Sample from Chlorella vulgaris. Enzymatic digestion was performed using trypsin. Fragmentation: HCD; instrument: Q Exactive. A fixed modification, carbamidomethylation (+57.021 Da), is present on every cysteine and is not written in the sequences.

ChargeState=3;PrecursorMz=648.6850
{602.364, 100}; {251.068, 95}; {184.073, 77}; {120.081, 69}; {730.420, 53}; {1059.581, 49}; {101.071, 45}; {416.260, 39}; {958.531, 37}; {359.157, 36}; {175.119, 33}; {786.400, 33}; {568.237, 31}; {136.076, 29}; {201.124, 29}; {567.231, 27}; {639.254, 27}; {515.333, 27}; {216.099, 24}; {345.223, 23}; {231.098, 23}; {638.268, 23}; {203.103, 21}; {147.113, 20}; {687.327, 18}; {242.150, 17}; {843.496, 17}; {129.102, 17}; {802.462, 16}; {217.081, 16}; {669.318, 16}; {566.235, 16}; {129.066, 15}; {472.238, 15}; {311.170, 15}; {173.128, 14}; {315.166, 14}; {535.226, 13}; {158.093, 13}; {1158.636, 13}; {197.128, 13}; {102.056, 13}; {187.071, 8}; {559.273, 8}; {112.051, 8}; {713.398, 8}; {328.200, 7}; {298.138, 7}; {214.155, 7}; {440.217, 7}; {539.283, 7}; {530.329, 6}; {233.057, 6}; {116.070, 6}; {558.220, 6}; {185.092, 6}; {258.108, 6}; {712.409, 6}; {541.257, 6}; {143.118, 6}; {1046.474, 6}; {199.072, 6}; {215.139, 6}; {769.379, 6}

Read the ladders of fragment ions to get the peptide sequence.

Precursor m/z = 648.6850, charge = 3+, neutral mass = 1943.033 Da.

y series, C-terminal residue first, counted from water plus a proton (19.018):
y1 175.119: +156.101 = R
y3 345.223: +170.104 = a gap that fits A + V, or G + L/I (order open)
y4 416.260: +71.037 = A
y5 515.333: +99.073 = V
y6 602.364: +87.031 = S
y7 730.420: +128.056 = Q
y8 843.496: +113.076 = L/I
y9 958.531: +115.035 = D
y10 1059.581: +101.050 = T
y11 1158.636: +99.055 = V
MH+ exceeds the last y ion by 785.40, corresponding to a stretch of undetermined residues

Take a proton (1.007) as the start and read the b series from the N-terminus:
b2 231.098: +230.091 = a gap that fits E + T, or M + V (order open)
b3 359.157: +128.059 = Q
b4 472.238: +113.081 = L/I
b5 559.273: +87.035 = S
b6 687.327: +128.054 = Q
b7 786.400: +99.073 = V

Reading, N- to C-terminus: <230.091>QLSQVVTDLQSVA<170.104>R (unresolved stretches are given as masses). L = Leu or Ile.

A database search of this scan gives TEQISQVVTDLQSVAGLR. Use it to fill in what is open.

Gap 230.091 -> TE (230.090)
Gap 170.104 -> GL (170.106)
The peptide's calculated mass is 1943.032 Da.

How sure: 0.99
Fragment assignments: [(101.071, "immonium Q"), (102.056, "immonium E"), (129.066, "internal-AG"), (158.093, "y(1)-NH3"), (173.128, "internal-IS-CO"), (175.119, "y(1)"), (199.072, "internal-TD-H2O"), (201.124, "internal-IS"), (203.103, "a(2)"), (214.155, "internal-QI-CO"), (216.099, "internal-SQ"), (217.081, "internal-TD"), (231.098, "b(2)"), (242.150, "internal-QI"), (258.108, "internal-EQ"), (315.166, "internal-SQV"), (328.200, "y(3)-NH3"), (345.223, "y(3)"), (359.157, "b(3)"), (416.260, "y(4)"), (472.238, "b(4)"), (515.333, "y(5)"), (541.257, "b(5)-H2O"), (559.273, "b(5)"), (602.364, "y(6)"), (669.318, "b(6)-H2O"), (687.327, "b(6)"), (712.409, "y(7)-H2O"), (713.398, "y(7)-NH3"), (730.420, "y(7)"), (769.379, "b(7)-NH3"), (786.400, "b(7)"), (843.496, "y(8)"), (958.531, "y(9)"), (1059.581, "y(10)"), (1158.636, "y(11)")]